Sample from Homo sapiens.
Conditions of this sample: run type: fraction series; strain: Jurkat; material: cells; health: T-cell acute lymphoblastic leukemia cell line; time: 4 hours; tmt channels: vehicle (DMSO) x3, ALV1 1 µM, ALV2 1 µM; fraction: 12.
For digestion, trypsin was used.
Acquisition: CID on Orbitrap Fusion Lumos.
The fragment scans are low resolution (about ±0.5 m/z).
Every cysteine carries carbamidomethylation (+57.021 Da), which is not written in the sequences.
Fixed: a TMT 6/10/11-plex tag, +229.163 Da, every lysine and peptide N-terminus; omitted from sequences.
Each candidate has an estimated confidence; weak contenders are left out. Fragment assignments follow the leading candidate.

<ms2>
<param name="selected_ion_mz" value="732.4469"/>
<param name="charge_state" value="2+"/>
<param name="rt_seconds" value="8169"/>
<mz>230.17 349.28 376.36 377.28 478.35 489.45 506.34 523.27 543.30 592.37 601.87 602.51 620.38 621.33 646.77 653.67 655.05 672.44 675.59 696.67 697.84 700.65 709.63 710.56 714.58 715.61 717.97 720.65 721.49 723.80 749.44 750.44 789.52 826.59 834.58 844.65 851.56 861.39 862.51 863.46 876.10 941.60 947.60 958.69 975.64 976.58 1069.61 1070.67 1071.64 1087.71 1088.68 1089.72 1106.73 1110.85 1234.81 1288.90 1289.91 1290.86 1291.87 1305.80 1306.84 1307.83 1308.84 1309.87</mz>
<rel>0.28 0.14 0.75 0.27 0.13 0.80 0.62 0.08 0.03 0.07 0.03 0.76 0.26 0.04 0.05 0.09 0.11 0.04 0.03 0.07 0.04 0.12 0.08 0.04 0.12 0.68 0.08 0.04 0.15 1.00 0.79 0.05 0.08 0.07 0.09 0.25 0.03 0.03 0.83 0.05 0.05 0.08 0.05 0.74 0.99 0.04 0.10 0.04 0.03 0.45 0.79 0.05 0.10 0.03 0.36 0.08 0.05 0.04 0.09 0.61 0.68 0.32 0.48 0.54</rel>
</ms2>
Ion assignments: 376.36 (y_1), 489.45 (y_2), 602.51 (y_3), 715.61 (y_4), 844.65 (y_5), 958.69 (y_6), 1087.71 (y_7), 377.28 (b_1), 506.34 (b_2), 620.38 (b_3), 749.44 (b_4), 862.51 (b_5), 975.64 (b_6), 1088.68 (b_7), 826.59 (y_5-18), 941.60 (y_6-17), 349.28 (a_1), 478.35 (a_2), 592.37 (a_3), 721.49 (a_4), 834.58 (a_5), 947.60 (a_6), 723.80 (precursor-18(2+)), 621.33 (b_3 isotope), 750.44 (b_4 isotope), 863.46 (b_5 isotope), 976.58 (b_6 isotope), 1089.72 (b_7 isotope)
Assignment: FENEIILK, probability 0.99
Formula: C63[13C]8H116N12[15N]2O18; Error: -0.6 ppm; Protein: Dedicator of cytokinesis protein 2 (DOCK2, Q92608); Location: 1128-1135; Organism: Homo sapiens; Order taken from the database: none